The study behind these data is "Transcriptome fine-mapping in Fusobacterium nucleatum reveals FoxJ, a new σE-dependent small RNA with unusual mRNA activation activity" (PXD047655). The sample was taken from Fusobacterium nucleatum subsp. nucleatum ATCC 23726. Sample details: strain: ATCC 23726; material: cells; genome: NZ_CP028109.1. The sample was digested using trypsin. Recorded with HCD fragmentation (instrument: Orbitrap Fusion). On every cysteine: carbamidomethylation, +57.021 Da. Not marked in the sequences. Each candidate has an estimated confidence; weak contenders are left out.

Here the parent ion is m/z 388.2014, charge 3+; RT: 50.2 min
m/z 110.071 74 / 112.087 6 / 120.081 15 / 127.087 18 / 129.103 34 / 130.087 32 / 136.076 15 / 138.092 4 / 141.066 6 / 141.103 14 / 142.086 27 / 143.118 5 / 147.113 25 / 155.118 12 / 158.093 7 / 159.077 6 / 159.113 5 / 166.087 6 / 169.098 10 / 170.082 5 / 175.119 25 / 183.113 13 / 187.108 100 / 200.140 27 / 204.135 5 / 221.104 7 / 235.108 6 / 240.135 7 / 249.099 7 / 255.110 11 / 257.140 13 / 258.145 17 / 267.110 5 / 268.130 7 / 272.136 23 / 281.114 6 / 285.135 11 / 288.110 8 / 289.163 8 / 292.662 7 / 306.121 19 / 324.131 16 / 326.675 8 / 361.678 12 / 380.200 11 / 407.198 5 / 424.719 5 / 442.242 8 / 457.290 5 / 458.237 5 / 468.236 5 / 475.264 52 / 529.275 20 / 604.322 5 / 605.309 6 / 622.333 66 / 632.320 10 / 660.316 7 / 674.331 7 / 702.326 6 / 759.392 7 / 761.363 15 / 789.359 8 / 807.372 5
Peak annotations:
112.087  immonium R-NH3
129.103  y1-H2O
130.087  y1-NH3
147.113  y1
200.140  a2
258.145  y2-H2O
407.198  y3
424.719  y7++
468.236  y8++
660.316  y5-H2O
Proposed peptide: NLSGIRDMEK - 90%
Share of listed intensity explained: 17%; Backbone bonds with an ion: 4 of 9; Source protein: Small ribosomal subunit protein uS2 (rpsB, Q8RIH7); Organism: Fusobacterium nucleatum; Measured neutral mass: 1161.582 Da; Order not fixed by the main ion series: N1-L2, G4-D7, M8-E9